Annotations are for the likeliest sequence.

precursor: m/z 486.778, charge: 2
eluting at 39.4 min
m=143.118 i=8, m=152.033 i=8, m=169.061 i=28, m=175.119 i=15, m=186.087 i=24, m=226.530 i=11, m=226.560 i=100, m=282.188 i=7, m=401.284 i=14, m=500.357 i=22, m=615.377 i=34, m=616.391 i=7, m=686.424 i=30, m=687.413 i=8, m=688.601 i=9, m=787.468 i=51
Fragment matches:
mz,ion
175.119,y1 +R
401.284,y3 +LL
500.357,y4 +V
615.377,y5 +D
686.424,y6 +A
787.468,y7 +T
186.087,b2 +GQ
169.061,b2-NH3
Likeliest peptide: GQTADVLLR - confident, 99%
Calculated monoisotopic mass: 971.5400 Da
Bonds covered: 6 of 8
Protein: ABC-type nitrate/sulfonate/bicarbonate transport system, periplasmic component (Ferpe_0283, H9UA81)
Protein's organism: Fervidobacterium pennivorans
Order not shown by the fragments: G1-Q2

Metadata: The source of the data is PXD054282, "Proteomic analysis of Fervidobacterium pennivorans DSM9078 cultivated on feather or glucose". organism=Fervidobacterium pennivorans DSM 9078. Sample conditions: strain: DSM 9078; genome: CP003260. Digestion enzyme: trypsin. Measurements were performed with Orbitrap Exploris 480 as the instrument.